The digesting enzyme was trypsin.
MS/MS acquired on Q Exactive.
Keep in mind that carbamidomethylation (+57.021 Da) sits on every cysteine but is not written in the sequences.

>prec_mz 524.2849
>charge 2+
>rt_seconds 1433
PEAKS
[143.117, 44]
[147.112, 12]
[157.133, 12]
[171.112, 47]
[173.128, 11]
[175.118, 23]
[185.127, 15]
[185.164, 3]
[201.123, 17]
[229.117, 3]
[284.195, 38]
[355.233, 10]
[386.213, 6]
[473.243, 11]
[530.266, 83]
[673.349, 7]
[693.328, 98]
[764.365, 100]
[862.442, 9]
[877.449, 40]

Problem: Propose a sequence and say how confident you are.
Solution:
  AVIAYGSGPGR - 0.99

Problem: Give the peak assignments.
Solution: 143.117 -> a2; 157.133 -> int. IA-28; 171.112 -> b2; 175.118 -> y1; 185.127 -> int. IA; 284.195 -> b3; 355.233 -> b4; 386.213 -> y4; 473.243 -> y5; 530.266 -> y6; 693.328 -> y7; 764.365 -> y8; 877.449 -> y9

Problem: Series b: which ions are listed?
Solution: b2, b3 and b4.

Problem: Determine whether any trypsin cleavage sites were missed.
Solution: No.

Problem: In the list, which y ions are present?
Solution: y1, y4, y5, y6, y7, y8 and y9.